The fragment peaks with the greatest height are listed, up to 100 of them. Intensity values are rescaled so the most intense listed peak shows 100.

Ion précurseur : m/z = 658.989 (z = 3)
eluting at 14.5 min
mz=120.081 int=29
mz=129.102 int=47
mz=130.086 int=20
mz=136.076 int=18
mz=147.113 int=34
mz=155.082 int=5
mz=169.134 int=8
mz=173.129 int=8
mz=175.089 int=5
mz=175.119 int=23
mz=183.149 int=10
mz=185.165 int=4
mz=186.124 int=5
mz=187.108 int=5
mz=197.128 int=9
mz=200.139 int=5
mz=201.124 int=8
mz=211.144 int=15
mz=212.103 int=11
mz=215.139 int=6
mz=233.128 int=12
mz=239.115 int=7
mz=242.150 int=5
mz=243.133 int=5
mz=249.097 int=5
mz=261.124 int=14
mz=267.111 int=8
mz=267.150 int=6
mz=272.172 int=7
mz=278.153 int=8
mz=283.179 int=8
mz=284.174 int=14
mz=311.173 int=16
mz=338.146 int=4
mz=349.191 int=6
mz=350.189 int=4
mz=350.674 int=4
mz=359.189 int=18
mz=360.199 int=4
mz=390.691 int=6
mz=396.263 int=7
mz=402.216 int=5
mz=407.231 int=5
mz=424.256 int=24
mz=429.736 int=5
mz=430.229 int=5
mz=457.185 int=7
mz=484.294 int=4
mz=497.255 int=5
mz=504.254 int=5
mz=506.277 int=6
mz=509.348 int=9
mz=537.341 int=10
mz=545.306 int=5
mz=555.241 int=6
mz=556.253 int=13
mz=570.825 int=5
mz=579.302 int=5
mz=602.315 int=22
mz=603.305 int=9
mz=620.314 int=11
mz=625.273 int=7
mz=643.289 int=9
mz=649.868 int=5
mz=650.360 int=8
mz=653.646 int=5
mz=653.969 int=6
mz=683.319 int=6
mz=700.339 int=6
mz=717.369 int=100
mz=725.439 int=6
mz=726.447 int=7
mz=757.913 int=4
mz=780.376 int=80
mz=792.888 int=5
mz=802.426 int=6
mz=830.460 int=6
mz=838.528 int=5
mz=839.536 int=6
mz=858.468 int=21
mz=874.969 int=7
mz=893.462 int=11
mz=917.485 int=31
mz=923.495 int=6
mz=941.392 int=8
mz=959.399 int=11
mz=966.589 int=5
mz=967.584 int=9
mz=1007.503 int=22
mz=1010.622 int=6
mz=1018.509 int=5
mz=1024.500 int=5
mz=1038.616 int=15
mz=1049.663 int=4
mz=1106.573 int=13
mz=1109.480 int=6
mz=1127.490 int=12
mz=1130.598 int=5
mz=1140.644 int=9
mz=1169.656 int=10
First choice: HTAM[+15.9949]VSW[+15.9949]GGVSIPNSPFR (prob. 0.90)
Modified residues: oxidation on M4 and oxidation on W7
Chemical formula: C87H131N25O26S
Backbone bonds with an ion: 12 of 17
Stretches of unproven order: H1-T2, A3-M4, S15-F17
Annotated peaks: 120.081: imm. F, 175.119: y1, 239.115: b2, 350.189: y6-H2O++, 350.674: y6-NH3++, 359.189: y6++, 402.216: y3-NH3, 457.185: b4, 506.277: y4, 556.253: b5, 620.314: y5, 625.273: b6-H2O, 643.289: b6, 700.339: y6-NH3, 717.369: y6, 830.460: y7, 917.485: y8, 941.392: b9-H2O, 959.399: b9, 1127.490: b11-H2O, 1130.598: y11

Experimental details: Conditions of this sample: strain: H9c2. The enzyme used for digestion was trypsin. Which fragmentation method? HCD.